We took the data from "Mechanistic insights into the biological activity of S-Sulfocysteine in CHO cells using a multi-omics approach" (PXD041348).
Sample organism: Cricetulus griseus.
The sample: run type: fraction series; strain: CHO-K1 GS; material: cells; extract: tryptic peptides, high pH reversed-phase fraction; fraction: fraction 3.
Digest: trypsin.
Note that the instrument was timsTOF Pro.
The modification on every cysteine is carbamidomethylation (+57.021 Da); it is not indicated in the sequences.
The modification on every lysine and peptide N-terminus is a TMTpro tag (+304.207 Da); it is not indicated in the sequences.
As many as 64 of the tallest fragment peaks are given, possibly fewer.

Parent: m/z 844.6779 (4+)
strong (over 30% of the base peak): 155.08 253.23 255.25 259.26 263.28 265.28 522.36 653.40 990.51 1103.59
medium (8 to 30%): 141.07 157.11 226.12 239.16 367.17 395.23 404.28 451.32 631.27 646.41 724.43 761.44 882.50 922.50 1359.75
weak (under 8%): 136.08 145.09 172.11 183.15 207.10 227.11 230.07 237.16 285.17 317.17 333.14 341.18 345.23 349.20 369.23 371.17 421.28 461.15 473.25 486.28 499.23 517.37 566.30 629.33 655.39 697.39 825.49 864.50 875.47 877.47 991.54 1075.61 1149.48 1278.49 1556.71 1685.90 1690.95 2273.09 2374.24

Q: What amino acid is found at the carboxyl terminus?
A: Lysine, K.

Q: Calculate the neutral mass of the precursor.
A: With 1.00728 as the proton mass, (m/z − 1.00728) × 4 = 3374.682 Da.

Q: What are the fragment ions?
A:
451.32 → y1 +K
522.36 → y2 +A
653.40 → y3 +M
724.43 → y4 +A
825.49 → y5 +T
882.50 → y6 +G
2273.09 → y20
404.28 → b1 +V
517.37 → b2 +L
646.41 → b3 +E
761.44 → b4 +D
875.47 → b5 +N
990.51 → b6 +D
1103.59 → b7 +L
864.50 → y6-H2O
226.12 → int PGA
499.23 → int PGAIC

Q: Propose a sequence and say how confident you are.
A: VLEDNDLPGAICSMTCGGADIGTAMAK
Probability correct: 0.90

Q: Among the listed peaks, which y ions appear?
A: y1, y2, y3, y4, y5, y6 and y20.